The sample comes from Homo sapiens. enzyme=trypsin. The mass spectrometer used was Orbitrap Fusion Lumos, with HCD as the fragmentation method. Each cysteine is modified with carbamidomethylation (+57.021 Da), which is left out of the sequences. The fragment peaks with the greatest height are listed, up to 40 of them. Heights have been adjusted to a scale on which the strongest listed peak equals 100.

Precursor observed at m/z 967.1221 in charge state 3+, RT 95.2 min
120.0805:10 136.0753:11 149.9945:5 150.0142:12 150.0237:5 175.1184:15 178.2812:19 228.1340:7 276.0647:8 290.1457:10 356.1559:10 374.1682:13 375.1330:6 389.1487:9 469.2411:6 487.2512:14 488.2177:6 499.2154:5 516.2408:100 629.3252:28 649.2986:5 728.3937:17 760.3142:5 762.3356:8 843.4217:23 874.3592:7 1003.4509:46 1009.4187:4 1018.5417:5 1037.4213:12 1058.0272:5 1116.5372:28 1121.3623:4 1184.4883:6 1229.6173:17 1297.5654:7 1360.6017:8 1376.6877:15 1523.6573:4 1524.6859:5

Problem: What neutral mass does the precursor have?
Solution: That works out to 2898.344 Da: (m/z − 1.00728) × 3.

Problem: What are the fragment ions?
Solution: 175.1184 -> y1 +R, 290.1457 -> y2 +D, 516.2408 -> y4 +PE, 629.3252 -> y5 +L, 728.3937 -> y6 +V, 843.4217 -> y7 +D, 1003.4509 -> y8 +C, 1116.5372 -> y9 +L, 1229.6173 -> y10 +L, 1376.6877 -> y11 +F, 228.1340 -> b2 +IN, 487.2512 -> b5 +STA, 1360.6017 -> b12, 1523.6573 -> b13 +Y, 499.2154 -> y4-NH3, 469.2411 -> b5-H2O, 276.0647 -> int. CD, 374.1682 -> int. PFE, 375.1330 -> int. CDV, 389.1487 -> int. LCD, 488.2177 -> int. LCDV, 760.3142 -> int. PFEEQE, 120.0805 -> Imm-F, 136.0753 -> Imm-Y

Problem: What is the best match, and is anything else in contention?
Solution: INSTAPFEEQENYFLLCDVLPEDR (very high, 99%)

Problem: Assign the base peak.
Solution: The signal at m/z 516.2408 is annotated y4: the last 4 residues (PEDR), charge 1+.

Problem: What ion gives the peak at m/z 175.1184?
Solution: m/z 175.1184 represents y1, namely the last residue (R), charge 1+.

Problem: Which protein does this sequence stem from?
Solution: Zinc finger protein 277 (ZNF277, Q9NRM2), residues 121 to 144.